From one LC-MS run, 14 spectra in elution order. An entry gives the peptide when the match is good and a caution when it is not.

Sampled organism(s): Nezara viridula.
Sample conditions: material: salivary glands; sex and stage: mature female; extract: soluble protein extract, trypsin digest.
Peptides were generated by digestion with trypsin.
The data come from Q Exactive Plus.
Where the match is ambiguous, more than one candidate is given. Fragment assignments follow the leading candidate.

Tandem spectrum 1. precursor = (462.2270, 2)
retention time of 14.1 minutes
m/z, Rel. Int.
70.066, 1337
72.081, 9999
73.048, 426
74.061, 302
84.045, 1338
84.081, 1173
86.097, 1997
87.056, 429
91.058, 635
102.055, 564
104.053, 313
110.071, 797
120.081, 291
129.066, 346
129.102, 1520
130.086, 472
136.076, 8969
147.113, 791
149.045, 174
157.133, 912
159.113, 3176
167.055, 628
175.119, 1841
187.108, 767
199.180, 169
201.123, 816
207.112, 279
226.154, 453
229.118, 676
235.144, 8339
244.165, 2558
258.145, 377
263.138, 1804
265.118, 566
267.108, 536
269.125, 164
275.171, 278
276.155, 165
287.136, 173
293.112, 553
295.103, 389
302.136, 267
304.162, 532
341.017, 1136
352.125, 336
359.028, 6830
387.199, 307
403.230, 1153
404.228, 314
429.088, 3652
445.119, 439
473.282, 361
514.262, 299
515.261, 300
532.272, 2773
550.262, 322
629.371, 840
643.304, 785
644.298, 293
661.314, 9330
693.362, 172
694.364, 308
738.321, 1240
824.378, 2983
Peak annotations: 175.119 y1; 304.162 y2; 403.230 y3; 532.272 y4; 661.314 y5; 824.378 y6; 263.138 b2; 287.136 y2-17; 514.262 y4-18; 643.304 y5-18; 235.144 a2; 201.123 internal EV-28; 229.118 internal EV; 265.118 internal YE-28; 293.112 internal YE; 72.081 immonium V; 84.045 immonium E-18; 102.055 immonium E; 136.076 immonium Y
Proposed peptide: VYEEVER
Confidence in the match: very strong
Elemental formula: C40H62N10O15
Mass error: -0.2 ppm
Measured neutral mass: 922.439 Da

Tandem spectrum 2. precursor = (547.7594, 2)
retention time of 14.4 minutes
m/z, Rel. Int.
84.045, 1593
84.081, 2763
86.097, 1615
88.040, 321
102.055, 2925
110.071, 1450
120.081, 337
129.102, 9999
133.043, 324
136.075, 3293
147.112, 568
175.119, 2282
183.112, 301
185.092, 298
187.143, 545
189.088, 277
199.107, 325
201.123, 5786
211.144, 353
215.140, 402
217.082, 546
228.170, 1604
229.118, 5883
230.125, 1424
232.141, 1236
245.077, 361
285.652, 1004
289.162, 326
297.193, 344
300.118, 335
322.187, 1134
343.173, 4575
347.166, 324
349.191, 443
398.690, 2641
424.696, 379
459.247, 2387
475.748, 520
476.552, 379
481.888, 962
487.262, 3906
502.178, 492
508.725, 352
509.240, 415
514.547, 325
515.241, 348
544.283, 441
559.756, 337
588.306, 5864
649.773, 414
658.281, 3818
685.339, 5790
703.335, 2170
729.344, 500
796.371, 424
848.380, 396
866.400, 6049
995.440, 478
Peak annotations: 175.119 y1; 289.162 y2; 487.262 y4; 588.306 y5; 703.335 y6; 866.400 y7; 995.440 y8; 229.118 b2; 285.652 y5-18^2; 424.696 y7-18^2; 201.123 a2; 189.088 internal DT-28; 199.107 internal TP; 217.082 internal DT; 84.045 immonium E-18; 88.040 immonium D; 102.055 immonium E; 136.075 immonium Y
Proposed peptide: VEYDTPTNR
Confidence in the match: very strong
Elemental formula: C46H71N13O18
Mass error: +0.2 ppm
Measured neutral mass: 1093.504 Da

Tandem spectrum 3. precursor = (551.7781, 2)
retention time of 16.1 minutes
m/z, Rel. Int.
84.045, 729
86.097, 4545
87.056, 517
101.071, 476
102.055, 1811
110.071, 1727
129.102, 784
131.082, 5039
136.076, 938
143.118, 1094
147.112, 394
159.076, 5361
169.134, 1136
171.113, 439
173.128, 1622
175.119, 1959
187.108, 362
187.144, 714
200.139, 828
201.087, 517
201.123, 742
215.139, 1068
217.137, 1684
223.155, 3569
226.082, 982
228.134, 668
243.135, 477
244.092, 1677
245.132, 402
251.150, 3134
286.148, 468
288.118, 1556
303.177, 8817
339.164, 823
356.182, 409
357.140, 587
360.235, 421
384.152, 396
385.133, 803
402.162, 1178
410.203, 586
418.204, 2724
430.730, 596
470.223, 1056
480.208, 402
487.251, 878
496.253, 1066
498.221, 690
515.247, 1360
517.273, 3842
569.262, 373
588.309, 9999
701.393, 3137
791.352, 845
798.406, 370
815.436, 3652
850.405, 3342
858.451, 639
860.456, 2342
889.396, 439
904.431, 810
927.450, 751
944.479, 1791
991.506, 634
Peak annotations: 175.119 y1; 303.177 y2; 418.204 y3; 517.273 y4; 588.309 y5; 701.393 y6; 815.436 y7; 944.479 y8; 159.076 b2; 288.118 b3; 402.162 b4; 515.247 b5; 286.148 y2-17; 798.406 y7-17; 927.450 y8-17; 384.152 b4-18; 385.133 b4-17; 498.221 b5-17; 131.082 a2; 487.251 a5; 143.118 internal AV-28; 171.113 internal AV; 200.139 internal NL-28; 201.087 internal AE; 226.082 internal EN-18; 228.134 internal NL; 244.092 internal EN; 84.045 immonium E-18; 86.097 immonium L/I; 87.056 immonium N; 101.071 immonium Q; 102.055 immonium E
Proposed peptide: SAENLAVDQR
Confidence in the match: very strong
Elemental formula: C44H75N15O18
Mass error: +0.2 ppm
Measured neutral mass: 1101.542 Da

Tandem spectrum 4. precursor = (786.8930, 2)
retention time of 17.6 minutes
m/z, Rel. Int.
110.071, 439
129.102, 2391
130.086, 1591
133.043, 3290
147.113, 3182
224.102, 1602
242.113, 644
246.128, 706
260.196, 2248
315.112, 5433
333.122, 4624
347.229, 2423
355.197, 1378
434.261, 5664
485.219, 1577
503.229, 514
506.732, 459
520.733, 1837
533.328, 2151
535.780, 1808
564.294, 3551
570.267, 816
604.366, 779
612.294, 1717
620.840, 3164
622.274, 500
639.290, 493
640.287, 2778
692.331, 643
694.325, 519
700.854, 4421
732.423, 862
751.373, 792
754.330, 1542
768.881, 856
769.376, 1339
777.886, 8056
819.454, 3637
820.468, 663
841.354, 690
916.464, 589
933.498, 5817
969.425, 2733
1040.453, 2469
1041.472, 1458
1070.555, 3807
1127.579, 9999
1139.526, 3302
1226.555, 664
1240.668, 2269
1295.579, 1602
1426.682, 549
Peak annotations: 147.113 y1; 260.196 y2; 347.229 y3; 434.261 y4; 533.328 y5; 604.366 y6; 732.423 y8; 819.454 y9; 933.498 y10; 1070.555 y11; 535.780 y11^2; 1127.579 y12; 564.294 y12^2; 1240.668 y13; 620.840 y13^2; 700.854 y14^2; 751.373 y15^2; 333.122 b3; 503.229 b5; 640.287 b6; 754.330 b7; 841.354 b8; 969.425 b10; 485.219 b10^2; 1040.453 b11; 520.733 b11^2; 1139.526 b12; 570.267 b12^2; 1226.555 b13; 1426.682 b15; 129.102 y1-18; 130.086 y1-17; 916.464 y10-17; 692.331 y14-17^2; 315.112 b3-18; 622.274 b6-18; 1295.579 b14-18; 612.294 a6; 777.886 precursor-18^2; 110.071 immonium H; 133.043 immonium C(cam)
Proposed peptide: ATC(cam)IGHNSGAAVSSLK
Confidence in the match: very strong
Elemental formula: C64H109N21O23S
Mass error: -0.7 ppm
Measured neutral mass: 1571.771 Da

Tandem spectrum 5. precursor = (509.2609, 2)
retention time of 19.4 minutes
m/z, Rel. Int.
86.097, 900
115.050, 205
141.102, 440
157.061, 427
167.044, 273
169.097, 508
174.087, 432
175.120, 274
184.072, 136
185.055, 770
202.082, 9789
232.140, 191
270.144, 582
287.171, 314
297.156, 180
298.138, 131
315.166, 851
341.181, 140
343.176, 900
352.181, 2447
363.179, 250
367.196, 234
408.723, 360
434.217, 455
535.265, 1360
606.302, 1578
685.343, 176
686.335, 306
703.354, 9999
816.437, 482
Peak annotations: 703.354 y6; 352.181 y6^2; 816.437 y7; 408.723 y7^2; 202.082 b2; 315.166 b3; 685.343 b6; 343.176 y6-18^2; 184.072 b2-18; 185.055 b2-17; 297.156 b3-18; 298.138 b3-17; 174.087 a2; 287.171 a3; 86.097 immonium L/I
Proposed peptide: NSIQELEGK
Confidence in the match: weak
Measured neutral mass: 1016.507 Da

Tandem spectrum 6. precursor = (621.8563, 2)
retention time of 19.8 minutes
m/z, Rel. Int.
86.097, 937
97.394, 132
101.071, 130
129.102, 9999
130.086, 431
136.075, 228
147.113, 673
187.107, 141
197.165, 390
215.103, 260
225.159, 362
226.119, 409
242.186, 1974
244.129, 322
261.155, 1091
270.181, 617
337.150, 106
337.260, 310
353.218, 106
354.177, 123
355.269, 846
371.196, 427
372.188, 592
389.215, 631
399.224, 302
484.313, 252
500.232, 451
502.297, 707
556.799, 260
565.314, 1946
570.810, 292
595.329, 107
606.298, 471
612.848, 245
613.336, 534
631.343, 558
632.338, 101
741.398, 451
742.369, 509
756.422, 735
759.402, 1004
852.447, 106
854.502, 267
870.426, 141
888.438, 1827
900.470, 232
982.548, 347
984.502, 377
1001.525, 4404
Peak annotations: 147.113 y1; 261.155 y2; 389.215 y3; 502.297 y4; 631.343 y5; 759.402 y6; 888.438 y7; 1001.525 y8; 565.314 y9^2; 242.186 b2; 355.269 b3; 484.313 b4; 854.502 b7; 982.548 b8; 129.102 y1-18; 130.086 y1-17; 244.129 y2-17; 372.188 y3-17; 741.398 y6-18; 742.369 y6-17; 371.196 y6-18^2; 870.426 y7-18; 984.502 y8-17; 556.799 y9-17^2; 225.159 b2-17; 337.260 b3-18; 612.848 precursor-18^2; 613.336 precursor-17^2; 500.232 internal LEQE; 86.097 immonium L/I; 101.071 immonium Q
Proposed peptide: LKLEQEIQNK
Confidence in the match: very strong
Elemental formula: C54H95N15O18
Mass error: +0.1 ppm
Measured neutral mass: 1241.698 Da

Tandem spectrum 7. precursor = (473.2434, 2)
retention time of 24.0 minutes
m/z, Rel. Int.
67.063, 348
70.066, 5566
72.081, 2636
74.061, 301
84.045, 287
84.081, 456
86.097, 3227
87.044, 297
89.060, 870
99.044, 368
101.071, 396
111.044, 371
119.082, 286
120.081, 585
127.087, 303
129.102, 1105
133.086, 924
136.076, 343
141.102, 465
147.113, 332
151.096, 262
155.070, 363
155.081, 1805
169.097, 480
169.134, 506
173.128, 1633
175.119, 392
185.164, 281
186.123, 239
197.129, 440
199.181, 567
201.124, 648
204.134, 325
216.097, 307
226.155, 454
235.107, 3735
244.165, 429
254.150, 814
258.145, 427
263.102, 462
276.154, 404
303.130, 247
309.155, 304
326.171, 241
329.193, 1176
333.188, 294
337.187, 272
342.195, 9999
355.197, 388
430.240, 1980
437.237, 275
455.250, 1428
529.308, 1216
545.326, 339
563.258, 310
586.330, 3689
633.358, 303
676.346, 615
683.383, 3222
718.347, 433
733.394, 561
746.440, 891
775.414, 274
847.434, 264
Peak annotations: 175.119 y1; 329.193 y3; 430.240 y4; 529.308 y5; 586.330 y6; 683.383 y7; 342.195 y7^2; 263.102 b2; 333.188 y7-18^2; 235.107 a2; 127.087 internal PG-28; 155.081 internal PG; 173.128 internal VT-28; 201.124 internal VT; 254.150 internal PGV; 258.145 internal GVT; 355.197 internal PGVT; 70.066 immonium P; 72.081 immonium V; 74.061 immonium T; 120.081 immonium F
Proposed peptide: DFPGVTPGR
Confidence in the match: very strong
Elemental formula: C42H64N12O13
Mass error: +0.7 ppm
Measured neutral mass: 944.472 Da

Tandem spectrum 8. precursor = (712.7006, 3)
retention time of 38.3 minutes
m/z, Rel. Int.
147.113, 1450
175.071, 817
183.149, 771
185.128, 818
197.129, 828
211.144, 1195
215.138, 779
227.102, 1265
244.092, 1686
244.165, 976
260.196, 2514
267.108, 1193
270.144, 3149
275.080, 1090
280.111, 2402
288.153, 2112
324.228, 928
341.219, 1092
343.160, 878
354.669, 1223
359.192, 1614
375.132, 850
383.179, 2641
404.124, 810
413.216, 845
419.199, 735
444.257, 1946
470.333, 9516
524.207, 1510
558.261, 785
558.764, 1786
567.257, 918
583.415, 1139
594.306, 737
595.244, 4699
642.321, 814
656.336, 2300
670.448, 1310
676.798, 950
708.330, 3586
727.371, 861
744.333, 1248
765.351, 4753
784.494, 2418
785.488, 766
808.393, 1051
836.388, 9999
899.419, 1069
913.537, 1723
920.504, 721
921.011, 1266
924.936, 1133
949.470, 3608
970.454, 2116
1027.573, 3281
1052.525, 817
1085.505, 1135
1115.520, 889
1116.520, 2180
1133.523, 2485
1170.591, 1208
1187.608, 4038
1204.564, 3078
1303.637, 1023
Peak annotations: 147.113 y1; 260.196 y2; 470.333 y4; 583.415 y5; 670.448 y6; 784.494 y7; 913.537 y8; 1027.573 y9; 1187.608 y10; 594.306 y10^2; 267.108 b2; 524.207 b5; 595.244 b6; 708.330 b7; 354.669 b7^2; 765.351 b8; 383.179 b8^2; 836.388 b9; 949.470 b10; 676.798 b13^2; 1170.591 y10-17; 808.393 a9; 183.149 internal LP-28; 185.128 internal AI; 211.144 internal LP; 244.092 internal NE; 275.080 internal C(cam)N; 324.228 internal LPI; 404.124 internal C(cam)NE
Proposed peptide: HEAGEAIGAIC(cam)NENSLPILK
Confidence in the match: strong
Elemental formula: C91H150N26O31S
Mass error: +5.6 ppm
Measured neutral mass: 2135.080 Da

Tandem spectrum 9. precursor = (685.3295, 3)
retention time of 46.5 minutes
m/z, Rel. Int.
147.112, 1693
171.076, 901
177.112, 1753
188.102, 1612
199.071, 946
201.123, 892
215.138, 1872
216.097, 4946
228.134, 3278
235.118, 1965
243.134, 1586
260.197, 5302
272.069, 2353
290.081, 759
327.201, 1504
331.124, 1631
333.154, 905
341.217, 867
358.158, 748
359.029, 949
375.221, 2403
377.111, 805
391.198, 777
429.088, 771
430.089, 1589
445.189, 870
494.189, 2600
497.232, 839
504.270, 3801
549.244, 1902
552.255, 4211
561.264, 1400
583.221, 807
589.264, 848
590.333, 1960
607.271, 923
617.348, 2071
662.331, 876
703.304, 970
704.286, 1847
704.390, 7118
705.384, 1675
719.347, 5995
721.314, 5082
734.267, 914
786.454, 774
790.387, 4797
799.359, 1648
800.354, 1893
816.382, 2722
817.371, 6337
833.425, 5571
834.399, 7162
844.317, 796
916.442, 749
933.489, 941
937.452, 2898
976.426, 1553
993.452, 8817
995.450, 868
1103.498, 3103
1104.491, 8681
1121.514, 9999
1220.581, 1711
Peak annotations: 147.112 y1; 260.197 y2; 375.221 y3; 504.270 y4; 617.348 y5; 704.390 y6; 833.425 y7; 993.452 y8; 497.232 y8^2; 1121.514 y9; 561.264 y9^2; 1220.581 y10; 216.097 b2; 331.124 b3; 494.189 b4; 607.271 b5; 721.314 b6; 834.399 b7; 976.426 y8-17; 1103.498 y9-18; 1104.491 y9-17; 552.255 y9-18^2; 199.071 b2-17; 589.264 b5-18; 703.304 b6-18; 704.286 b6-17; 816.382 b7-18; 817.371 b7-17; 916.442 b8-17; 188.102 a2; 201.123 internal SL; 215.138 internal LE-28; 228.134 internal LN; 243.134 internal LE; 272.069 internal C(cam)E-18; 290.081 internal C(cam)E; 327.201 internal NLV; 341.217 internal LNL; 358.158 internal LED; 377.111 internal C(cam)ES; 391.198 internal YLN; 445.189 internal SLED
Proposed peptide: NTDYLNLVQC(cam)ESLEDLK
Confidence in the match: very strong
Elemental formula: C87H140N22O33S
Mass error: -0.3 ppm
Measured neutral mass: 2052.967 Da

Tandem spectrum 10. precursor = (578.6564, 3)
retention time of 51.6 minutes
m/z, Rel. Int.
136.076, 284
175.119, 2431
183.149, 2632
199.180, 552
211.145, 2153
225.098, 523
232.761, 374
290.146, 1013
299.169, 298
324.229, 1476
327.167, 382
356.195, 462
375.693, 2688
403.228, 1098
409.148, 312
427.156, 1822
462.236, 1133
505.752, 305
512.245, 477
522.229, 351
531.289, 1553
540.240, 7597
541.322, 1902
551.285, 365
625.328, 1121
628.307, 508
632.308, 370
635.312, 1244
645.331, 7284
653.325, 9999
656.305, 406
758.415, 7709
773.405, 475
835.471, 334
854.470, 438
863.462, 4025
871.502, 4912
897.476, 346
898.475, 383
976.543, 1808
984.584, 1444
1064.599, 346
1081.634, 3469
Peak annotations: 175.119 y1; 290.146 y2; 403.228 y3; 531.289 y4; 645.331 y5; 758.415 y6; 871.502 y7; 984.584 y8; 1081.634 y9; 541.322 y9^2; 225.098 b2; 427.156 b4; 540.240 b5; 653.325 b6; 327.167 b6^2; 375.693 b7^2; 863.462 b8; 976.543 b9; 628.307 y5-17; 854.470 y7-17; 1064.599 y9-17; 409.148 b4-18; 522.229 b5-18; 635.312 b6-18; 512.245 a5; 625.328 a6; 835.471 a8; 183.149 internal LP-28; 211.145 internal LP; 324.229 internal ILP; 356.195 internal INQ
Proposed peptide: HSSDILPLLINQLDR
Confidence in the match: very strong
Elemental formula: C76H128N22O24
Mass error: +0.1 ppm
Measured neutral mass: 1732.947 Da

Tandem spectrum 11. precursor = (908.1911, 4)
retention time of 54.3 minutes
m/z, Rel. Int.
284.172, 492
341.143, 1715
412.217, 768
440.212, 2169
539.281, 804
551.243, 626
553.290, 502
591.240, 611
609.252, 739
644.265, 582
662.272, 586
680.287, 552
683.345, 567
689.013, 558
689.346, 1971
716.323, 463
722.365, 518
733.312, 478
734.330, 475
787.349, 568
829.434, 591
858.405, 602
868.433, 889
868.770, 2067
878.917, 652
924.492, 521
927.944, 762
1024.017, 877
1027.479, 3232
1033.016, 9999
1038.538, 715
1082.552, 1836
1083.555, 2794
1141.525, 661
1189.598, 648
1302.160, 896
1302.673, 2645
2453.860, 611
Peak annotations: 284.172 y2; 1027.479 y9; 1141.525 y10; 927.944 y16^2; 1033.016 y18^2; 689.013 y18^3; 1082.552 y19^2; 1302.160 y23^2; 868.433 y23^3; 609.252 b6; 680.287 b7; 1024.017 y18-18^2; 591.240 b6-18; 662.272 b7-18; 733.312 b8-18; 341.143 internal PEN; 440.212 internal PENV; 539.281 internal PENVV; 868.770 y23^3 isotope
Proposed peptide: STSDAFAAFEPENVVPLVDEKLENPGSMEELHK
Confidence in the match: strong
Elemental formula: C159H245N39O56S
Mass error: +3.0 ppm
Measured neutral mass: 3628.735 Da

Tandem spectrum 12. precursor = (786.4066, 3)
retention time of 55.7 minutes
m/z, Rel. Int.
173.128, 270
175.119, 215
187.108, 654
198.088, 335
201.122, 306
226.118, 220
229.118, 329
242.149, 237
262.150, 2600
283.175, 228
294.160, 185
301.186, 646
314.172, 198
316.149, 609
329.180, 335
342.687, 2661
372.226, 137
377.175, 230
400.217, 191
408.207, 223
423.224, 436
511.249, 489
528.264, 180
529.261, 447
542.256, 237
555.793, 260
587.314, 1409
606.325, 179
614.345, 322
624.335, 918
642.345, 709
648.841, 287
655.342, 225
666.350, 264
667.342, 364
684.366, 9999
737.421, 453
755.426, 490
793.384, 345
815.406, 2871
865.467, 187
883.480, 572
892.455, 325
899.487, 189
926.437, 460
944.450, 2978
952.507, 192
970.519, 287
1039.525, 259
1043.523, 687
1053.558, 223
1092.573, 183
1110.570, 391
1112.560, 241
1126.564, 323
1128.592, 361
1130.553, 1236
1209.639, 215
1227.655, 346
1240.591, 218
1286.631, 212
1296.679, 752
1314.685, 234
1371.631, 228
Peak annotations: 175.119 y1; 262.150 y2; 377.175 y3; 587.314 y5; 294.160 y5^2; 684.366 y6; 342.687 y6^2; 815.406 y7; 408.207 y7^2; 944.450 y8; 1043.523 y9; 1130.553 y10; 1286.631 y12; 329.180 b4; 400.217 b5; 529.261 b6; 642.345 b7; 755.426 b8; 883.480 b9; 970.519 b10; 1128.592 b12; 1227.655 b13; 1314.685 b14; 666.350 y6-18; 667.342 y6-17; 926.437 y8-18; 793.384 y15-17^2; 198.088 b3-18; 511.249 b6-18; 624.335 b7-18; 737.421 b8-18; 865.467 b9-18; 952.507 b10-18; 1053.558 b11-18; 1110.570 b12-18; 1209.639 b13-18; 1296.679 b14-18; 301.186 a4; 372.226 a5; 614.345 a7; 187.108 internal VS; 201.122 internal VE-28; 229.118 internal VE; 242.149 internal LQ; 314.172 internal IAE; 316.149 internal SVE; 423.224 internal PPLD
Proposed peptide: GTGIAEILQSTGVSVEMPPLDSR
Confidence in the match: very strong
Elemental formula: C100H169N27O36S
Mass error: +1.5 ppm
Measured neutral mass: 2356.198 Da

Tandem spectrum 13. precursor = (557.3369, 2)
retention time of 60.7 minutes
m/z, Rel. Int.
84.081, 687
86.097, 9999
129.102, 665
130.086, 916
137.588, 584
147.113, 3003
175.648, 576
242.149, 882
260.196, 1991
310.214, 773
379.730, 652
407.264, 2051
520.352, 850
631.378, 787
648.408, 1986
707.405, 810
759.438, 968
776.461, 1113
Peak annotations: 147.113 y1; 260.196 y2; 407.264 y3; 520.352 y4; 648.408 y5; 776.461 y6; 707.405 b6; 129.102 y1-18; 130.086 y1-17; 631.378 y5-17; 759.438 y6-17; 310.214 a3; 242.149 internal LQ; 84.081 immonium K-17; 86.097 immonium L/I
Proposed peptide: (pyro)-QLLQQLFLK
Confidence in the match: very strong
Elemental formula: C54H88N12O13
Mass error: -0.1 ppm
Measured neutral mass: 1112.659 Da

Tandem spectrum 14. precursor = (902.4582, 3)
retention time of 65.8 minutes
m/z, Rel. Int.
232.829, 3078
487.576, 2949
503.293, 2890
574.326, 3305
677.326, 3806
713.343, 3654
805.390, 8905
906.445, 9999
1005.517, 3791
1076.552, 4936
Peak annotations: 503.293 y4; 574.326 y5; 805.390 y7; 906.445 y8; 1005.517 y9; 1076.552 y10; 713.343 b6
Proposed peptide: YAYTTLPITGMGAAFAAVTC(cam)AATNIR
Confidence in the match: strong
Elemental formula: C120H189N31O36S2
Mass error: +6.5 ppm
Measured neutral mass: 2704.353 Da